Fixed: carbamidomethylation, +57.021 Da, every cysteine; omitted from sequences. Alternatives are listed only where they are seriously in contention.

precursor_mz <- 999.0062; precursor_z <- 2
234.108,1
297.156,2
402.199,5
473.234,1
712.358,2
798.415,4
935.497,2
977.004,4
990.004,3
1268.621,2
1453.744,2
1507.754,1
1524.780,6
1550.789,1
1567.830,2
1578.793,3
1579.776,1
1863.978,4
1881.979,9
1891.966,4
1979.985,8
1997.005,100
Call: DRIREEAAATATPAAAPAQS (0.90)
Formula: C82H137N27O31; Precursor error: +0.2 ppm; Cleavages seen: 7 of 19; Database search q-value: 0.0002; Taxon: Trichoplusia ni; Observed mass: 1995.998 Da; Stretches of unproven order: R2-T12, P13-A14, P17-A18
Assigned peaks: y2 234.108; y4 402.199; y5 473.234; y8 712.358; y19 1881.979; b14 1453.744; b15 1524.780; b16(2+) 798.415; b19 1891.966; y19-18 1863.978; b12-17 1268.621; b15-17 1507.754; b16-17 1578.793; p-18(2+) 990.004; p 1997.005; int PAQ 297.156

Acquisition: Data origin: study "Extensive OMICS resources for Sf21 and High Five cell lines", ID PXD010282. The study's record names Spodoptera frugiperda and Trichoplusia ni. Experimental condition: strain: High Five; material: cells; extract: tryptic peptides, high pH reversed-phase prefractionated; method: MaxQuant Andromeda peak list, HCD FTMS. The sample was digested using trypsin. Note that fragments of known charge are reported as if singly charged.